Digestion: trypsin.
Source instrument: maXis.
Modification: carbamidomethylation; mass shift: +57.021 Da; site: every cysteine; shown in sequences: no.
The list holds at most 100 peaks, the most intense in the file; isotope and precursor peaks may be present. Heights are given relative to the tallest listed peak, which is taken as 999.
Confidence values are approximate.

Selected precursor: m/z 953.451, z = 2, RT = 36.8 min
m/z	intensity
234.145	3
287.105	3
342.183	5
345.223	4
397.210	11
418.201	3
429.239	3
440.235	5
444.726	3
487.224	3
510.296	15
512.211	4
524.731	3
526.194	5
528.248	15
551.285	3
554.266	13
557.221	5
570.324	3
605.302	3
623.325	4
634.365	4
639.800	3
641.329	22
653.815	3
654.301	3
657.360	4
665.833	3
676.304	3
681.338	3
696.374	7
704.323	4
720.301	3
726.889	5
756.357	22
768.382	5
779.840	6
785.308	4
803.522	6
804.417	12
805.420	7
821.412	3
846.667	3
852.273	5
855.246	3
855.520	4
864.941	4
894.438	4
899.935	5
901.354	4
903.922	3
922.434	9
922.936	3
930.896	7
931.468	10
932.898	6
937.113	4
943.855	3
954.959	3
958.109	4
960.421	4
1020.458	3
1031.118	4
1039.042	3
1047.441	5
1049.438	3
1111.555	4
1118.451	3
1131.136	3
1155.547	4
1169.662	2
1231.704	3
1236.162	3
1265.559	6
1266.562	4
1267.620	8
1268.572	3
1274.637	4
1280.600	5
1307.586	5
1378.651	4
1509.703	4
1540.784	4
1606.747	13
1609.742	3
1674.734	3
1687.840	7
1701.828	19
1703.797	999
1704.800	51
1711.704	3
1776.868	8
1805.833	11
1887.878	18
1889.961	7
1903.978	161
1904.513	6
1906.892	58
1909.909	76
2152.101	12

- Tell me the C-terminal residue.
  Lysine [K].

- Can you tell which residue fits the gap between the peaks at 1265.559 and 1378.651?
  The spacing comes out at 113.092. That corresponds to leucine or isoleucine (L/I), residue mass 113.084.

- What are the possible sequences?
  TTPPMLDSDGSFFLYSK (almost certain, 99%)

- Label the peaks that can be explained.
  234.145 y2, 342.183 int(PML), 397.210 b4, 510.296 y4, 528.248 b5, 554.266 int(PPMLD), 623.325 b6-H2O, 641.329 b6, 657.360 y5, 756.357 b7, 804.417 y6, 805.420 y6 M+1, 931.468 y8-NH3, 1265.559 y11, 1266.562 y11 M+1, 1378.651 y12, 1509.703 b14, 1606.747 y14, 1703.797 y15, 1704.800 y15 M+1

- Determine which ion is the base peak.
  m/z 1703.797 = y15; the last 15 residues (PPMLDSDGSFFLYSK), charge 1+.

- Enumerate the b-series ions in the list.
  b4, b5, b6, b7 and b14.

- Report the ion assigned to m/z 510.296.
  m/z 510.296: y4, the last 4 residues (LYSK), charge 1+.

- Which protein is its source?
  Immunoglobulin heavy constant gamma 2 (IGHG2, P01859), residues 272 to 288 (other genes whose proteins hold it: 1).